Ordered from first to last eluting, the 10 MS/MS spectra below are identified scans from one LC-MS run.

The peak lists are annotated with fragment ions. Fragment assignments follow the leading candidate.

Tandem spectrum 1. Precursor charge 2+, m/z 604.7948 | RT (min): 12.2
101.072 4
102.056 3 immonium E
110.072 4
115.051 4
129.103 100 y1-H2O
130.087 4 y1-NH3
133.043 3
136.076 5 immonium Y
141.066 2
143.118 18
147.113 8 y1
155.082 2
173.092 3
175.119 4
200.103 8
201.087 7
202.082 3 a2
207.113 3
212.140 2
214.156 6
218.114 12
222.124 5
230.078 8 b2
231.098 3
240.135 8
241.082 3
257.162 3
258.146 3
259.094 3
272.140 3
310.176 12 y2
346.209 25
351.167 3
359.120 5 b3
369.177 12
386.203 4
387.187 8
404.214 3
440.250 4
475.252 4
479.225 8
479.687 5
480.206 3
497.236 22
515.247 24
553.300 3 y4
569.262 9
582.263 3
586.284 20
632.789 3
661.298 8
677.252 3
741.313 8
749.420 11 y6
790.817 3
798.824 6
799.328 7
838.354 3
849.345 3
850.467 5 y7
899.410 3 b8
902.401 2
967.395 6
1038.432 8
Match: NDETPVKDYK (prob. 85%)
PTMs: none
Source protein: UV excision repair protein RAD23 (LOC116298505, A0A6P8I2V1)
Measured neutral mass: 1207.575 Da

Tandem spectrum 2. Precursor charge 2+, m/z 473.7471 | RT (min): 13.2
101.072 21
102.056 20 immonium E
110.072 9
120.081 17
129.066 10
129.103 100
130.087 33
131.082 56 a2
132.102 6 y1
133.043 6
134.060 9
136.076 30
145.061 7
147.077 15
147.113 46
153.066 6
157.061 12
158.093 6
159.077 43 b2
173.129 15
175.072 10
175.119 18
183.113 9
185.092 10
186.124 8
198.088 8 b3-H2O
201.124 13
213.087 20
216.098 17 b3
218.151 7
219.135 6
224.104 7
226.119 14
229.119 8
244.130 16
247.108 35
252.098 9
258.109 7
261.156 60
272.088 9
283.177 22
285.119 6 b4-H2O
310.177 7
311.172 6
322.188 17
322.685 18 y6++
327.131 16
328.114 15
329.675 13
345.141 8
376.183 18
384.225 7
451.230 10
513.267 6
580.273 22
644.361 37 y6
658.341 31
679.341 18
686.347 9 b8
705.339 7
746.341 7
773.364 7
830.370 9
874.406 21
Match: SAGSPGKTEL (prob. 98%)
PTMs: none
Source protein: protein disulfide-isomerase (LOC116305384, A0A6P8IV09)
Measured neutral mass: 945.480 Da

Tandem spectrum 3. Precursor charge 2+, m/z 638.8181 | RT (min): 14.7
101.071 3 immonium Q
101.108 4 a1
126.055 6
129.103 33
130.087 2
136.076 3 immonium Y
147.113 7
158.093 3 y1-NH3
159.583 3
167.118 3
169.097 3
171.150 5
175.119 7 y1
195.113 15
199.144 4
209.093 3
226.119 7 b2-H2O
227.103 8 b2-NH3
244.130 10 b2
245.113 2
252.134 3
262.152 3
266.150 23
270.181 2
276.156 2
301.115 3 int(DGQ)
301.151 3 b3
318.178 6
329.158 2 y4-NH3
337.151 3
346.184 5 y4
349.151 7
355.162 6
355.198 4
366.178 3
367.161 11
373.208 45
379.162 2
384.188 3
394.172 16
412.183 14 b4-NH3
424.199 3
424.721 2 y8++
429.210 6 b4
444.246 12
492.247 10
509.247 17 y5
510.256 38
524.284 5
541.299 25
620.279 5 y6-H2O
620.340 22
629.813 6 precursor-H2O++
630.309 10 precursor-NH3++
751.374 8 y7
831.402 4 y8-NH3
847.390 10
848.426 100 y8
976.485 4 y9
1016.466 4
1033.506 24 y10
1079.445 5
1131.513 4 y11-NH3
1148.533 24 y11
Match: KDGQPLEYGGGR (prob. 99%)
PTMs: none
Source protein: Protein disulfide-isomerase (LOC116295368, A0A6P8I2E5)
Measured neutral mass: 1275.622 Da

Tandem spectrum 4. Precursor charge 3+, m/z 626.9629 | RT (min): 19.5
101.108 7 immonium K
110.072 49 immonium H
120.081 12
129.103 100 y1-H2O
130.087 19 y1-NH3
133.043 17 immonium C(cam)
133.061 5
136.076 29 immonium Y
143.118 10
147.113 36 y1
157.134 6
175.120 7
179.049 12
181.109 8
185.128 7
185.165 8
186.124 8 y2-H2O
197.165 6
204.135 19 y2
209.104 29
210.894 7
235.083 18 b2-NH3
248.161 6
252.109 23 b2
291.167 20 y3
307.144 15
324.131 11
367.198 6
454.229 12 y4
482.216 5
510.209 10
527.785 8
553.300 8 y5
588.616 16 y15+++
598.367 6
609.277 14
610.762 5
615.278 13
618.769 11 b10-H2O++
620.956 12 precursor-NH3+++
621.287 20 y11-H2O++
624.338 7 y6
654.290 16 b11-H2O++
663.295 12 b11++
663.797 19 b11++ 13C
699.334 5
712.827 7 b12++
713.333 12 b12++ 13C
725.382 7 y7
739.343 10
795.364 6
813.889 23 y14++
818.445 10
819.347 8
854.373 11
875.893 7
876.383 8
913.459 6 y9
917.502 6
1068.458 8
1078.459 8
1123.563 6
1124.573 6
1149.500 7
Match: NHNRPWC[Carbamidomethyl]STTAVYSGK via the M+1 peak (prob. 99%)
PTMs: carbamidomethylation on C7
Source protein: Uncharacterized protein LOC116298000 (LOC116298000, A0A6P8IBK4)
Measured neutral mass: 1877.867 Da (M+1 peak)

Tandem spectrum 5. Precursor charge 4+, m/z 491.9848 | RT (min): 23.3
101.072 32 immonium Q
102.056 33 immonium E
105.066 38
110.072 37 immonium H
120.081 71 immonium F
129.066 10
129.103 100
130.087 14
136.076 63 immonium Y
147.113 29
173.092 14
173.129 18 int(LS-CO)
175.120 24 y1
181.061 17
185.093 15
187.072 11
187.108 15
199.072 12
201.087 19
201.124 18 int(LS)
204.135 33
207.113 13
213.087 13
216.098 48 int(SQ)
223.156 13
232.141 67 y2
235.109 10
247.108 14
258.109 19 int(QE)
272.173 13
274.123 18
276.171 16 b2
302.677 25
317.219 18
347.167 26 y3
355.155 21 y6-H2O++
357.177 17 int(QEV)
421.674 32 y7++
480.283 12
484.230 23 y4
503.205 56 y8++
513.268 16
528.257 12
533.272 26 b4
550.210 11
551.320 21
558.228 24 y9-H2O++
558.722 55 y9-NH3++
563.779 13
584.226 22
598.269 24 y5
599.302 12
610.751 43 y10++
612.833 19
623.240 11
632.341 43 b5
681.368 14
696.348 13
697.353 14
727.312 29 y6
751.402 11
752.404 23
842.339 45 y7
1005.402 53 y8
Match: FKQEVLSQYDENHDGR (prob. 99%)
PTMs: none
Source protein: Calbindin-32-like isoform X1 (LOC116306424, A0A6P8J2P9)
Measured neutral mass: 1963.910 Da

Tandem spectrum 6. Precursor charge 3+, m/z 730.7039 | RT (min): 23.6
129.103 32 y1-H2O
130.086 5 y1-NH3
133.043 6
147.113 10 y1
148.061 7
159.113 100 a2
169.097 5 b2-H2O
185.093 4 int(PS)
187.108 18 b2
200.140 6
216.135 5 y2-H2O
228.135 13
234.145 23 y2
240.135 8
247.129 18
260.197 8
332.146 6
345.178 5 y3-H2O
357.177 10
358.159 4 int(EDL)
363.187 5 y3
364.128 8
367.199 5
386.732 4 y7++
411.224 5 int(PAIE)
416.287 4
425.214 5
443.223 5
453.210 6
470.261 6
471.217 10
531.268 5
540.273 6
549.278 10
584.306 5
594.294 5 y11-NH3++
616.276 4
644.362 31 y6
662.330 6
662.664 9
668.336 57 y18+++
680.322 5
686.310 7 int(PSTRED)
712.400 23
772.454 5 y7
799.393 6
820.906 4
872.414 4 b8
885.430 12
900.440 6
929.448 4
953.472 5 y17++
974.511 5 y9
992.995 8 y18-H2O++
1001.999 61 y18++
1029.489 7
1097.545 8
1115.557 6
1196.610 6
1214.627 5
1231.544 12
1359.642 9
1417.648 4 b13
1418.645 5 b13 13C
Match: SVPSTREDLTESDKPAIESK via the M+1 peak (prob. 90%)
PTMs: none
Source protein: Glutamic acid-rich protein-like (LOC116293607, A0A6P8HPD5)
Measured neutral mass: 2189.090 Da (M+1 peak)

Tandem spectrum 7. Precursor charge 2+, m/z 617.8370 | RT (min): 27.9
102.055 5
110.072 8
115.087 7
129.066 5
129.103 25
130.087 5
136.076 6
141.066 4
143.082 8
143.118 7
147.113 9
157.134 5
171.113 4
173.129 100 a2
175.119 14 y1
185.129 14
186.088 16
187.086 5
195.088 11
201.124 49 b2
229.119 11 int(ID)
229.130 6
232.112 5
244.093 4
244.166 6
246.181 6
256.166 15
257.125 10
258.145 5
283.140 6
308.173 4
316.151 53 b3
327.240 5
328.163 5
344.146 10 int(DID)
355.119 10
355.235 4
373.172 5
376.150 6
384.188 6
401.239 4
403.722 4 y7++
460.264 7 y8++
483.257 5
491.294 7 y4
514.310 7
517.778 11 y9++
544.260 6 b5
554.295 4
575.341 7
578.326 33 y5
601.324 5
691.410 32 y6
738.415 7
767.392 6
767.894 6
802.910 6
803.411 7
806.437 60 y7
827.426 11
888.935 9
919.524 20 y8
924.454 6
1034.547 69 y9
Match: SIDIDISTSKR (prob. 99%)
PTMs: none
Source protein: Major antigen-like (LOC116302485, A0A6P8ILG1)
Measured neutral mass: 1233.659 Da

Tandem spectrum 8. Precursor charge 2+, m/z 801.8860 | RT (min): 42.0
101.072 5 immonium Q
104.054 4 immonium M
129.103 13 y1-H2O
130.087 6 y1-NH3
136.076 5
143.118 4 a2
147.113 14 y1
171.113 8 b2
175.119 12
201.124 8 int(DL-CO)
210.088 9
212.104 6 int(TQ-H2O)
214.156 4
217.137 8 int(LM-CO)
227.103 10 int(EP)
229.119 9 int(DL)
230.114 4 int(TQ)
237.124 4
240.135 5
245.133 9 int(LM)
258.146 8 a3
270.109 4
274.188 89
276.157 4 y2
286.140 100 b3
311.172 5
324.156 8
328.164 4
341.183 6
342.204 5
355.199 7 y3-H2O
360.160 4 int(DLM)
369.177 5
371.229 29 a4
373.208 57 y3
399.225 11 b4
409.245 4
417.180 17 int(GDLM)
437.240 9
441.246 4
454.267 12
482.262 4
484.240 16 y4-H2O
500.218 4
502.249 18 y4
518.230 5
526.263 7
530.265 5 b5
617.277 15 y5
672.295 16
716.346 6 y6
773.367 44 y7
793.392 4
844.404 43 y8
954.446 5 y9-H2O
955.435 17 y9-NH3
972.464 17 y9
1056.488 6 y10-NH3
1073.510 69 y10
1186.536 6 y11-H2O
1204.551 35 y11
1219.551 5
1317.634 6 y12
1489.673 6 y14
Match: IGDLMTQAGVDEPEK (prob. 99%)
PTMs: none
Source protein: Heat shock factor-binding protein 1 (LOC116299072, A0A6P8ICN9)
Measured neutral mass: 1601.757 Da

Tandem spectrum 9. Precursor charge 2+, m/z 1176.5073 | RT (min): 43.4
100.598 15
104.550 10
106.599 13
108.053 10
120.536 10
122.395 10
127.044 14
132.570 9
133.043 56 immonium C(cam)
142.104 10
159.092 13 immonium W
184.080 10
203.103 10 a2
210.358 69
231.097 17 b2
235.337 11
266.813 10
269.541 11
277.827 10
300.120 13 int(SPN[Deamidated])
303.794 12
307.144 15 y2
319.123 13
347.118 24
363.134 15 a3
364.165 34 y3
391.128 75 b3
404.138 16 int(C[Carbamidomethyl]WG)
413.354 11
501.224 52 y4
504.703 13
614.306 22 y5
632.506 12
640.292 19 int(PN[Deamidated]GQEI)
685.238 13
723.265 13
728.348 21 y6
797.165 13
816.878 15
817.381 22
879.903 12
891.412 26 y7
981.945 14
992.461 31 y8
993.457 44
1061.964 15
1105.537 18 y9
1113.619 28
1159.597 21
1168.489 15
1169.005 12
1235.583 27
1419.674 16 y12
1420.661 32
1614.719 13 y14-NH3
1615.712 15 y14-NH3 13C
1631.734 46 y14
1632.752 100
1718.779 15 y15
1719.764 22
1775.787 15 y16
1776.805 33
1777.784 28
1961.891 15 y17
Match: TEC[Carbamidomethyl]WGSPN[Deamidated]GQEITYNLHGC[Carbamidomethyl]K (prob. 85%); or TEC[Carbamidomethyl]WGSPNGQ[Deamidated]EITYNLHGC[Carbamidomethyl]K (prob. 15%)
PTMs: carbamidomethylation on C3, deamidation on N8 and carbamidomethylation on C19
Measured neutral mass: 2351.000 Da

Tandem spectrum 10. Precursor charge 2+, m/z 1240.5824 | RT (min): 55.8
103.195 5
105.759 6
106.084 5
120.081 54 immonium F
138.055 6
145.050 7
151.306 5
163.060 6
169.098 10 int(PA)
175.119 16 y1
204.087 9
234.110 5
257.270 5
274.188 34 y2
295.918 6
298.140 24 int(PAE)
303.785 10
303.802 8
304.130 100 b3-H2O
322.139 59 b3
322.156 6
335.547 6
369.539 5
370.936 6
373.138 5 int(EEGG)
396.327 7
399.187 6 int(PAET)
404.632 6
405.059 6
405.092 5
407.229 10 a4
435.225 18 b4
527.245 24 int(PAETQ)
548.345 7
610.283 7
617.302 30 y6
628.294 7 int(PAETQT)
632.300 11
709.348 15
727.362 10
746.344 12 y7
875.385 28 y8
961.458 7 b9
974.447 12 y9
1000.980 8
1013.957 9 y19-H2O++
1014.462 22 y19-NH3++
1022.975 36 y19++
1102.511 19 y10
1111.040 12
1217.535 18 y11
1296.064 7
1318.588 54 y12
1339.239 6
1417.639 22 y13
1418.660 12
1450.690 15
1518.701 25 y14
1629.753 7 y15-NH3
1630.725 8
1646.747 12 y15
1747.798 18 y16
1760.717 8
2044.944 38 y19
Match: SSFIPAETQTVTDQVEEGGNDVR via the M+1 peak (prob. 99%)
PTMs: none
Source protein: Uncharacterized protein LOC116301037 (LOC116301037, A0A6P8IGJ0)
Measured neutral mass: 2479.150 Da (M+1 peak)

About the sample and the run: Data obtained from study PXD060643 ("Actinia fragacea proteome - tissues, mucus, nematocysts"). Sample organism: Actinia fragacea. Proteome survey of the sea anemone Actinia fragacea, comparing the venomous nematocyst extract with four tissues (acrorhagi, tentacles, mesenteric filaments, column) and mucus secretion. Nematocysts were isolated from pooled tentacles of specimen batches, and tissues and mucus were dissected from three specimens, to catalogue toxins, antimicrobial peptides and other bioactive proteins. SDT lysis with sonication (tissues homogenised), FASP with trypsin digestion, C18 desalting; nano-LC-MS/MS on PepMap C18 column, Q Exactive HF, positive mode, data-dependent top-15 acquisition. Sample conditions: extract: SDT buffer protein extract, trypsin digest. Digestion was done with trypsin. Peptides were fragmented with HCD and the spectra were recorded on Q Exactive HF.